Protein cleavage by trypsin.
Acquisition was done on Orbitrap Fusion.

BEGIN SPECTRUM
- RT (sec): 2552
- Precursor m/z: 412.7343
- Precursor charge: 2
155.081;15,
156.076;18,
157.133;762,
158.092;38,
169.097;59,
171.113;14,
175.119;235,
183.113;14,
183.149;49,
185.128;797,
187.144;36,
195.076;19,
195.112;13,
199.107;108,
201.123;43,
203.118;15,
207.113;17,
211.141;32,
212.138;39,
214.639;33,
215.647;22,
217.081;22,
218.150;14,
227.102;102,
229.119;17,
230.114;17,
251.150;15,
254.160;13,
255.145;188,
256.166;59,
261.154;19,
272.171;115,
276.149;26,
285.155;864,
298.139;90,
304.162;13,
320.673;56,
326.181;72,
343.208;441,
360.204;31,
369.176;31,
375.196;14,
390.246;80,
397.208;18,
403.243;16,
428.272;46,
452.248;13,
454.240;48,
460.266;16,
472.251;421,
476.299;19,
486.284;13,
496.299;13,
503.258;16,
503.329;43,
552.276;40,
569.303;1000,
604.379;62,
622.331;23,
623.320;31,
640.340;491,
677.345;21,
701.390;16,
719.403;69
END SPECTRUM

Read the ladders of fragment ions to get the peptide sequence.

Given a precursor m/z of 412.7343 and a charge of 2+, the neutral mass equals 823.454 Da.

y series, reading in from the C-terminus, initial value water plus a proton (19.018):
y1 175.119: +156.101 = R
y2 272.171: +97.052 = P
y3 343.208: +71.037 = A
y4 472.251: +129.043 = E
y5 569.303: +97.052 = P
y6 640.340: +71.037 = A
Remaining mass between the last y ion and MH+: 184.12 = perhaps A + L/I (order unknown)

b ladder from the N-terminus, baseline proton = 1.007:
b2 185.128: +184.121 = perhaps A + L/I (order unknown)
b3 256.166: +71.038 = A

Combined: {184.121}APEAPR. These steps give only the mass of each gap.

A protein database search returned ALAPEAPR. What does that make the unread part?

184.121 = AL (calculated 184.121)
Its calculated mass is 823.455 Da, and the precursor gives 823.454.

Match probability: 99%
Assignments: 175.119 y1; 272.171 y2; 343.208 y3; 472.251 y4; 569.303 y5; 285.155 y5++; 640.340 y6; 320.673 y6++; 185.128 b2; 256.166 b3; 158.092 y1-NH3; 254.160 y2-H2O; 255.145 y2-NH3; 326.181 y3-NH3; 454.240 y4-H2O; 552.276 y5-NH3; 276.149 y5-H2O++; 622.331 y6-H2O; 157.133 a2; 169.097 internal-AP; 199.107 internal-PE-CO; 227.102 internal-PE; 298.139 internal-APE; 369.176 internal-APEA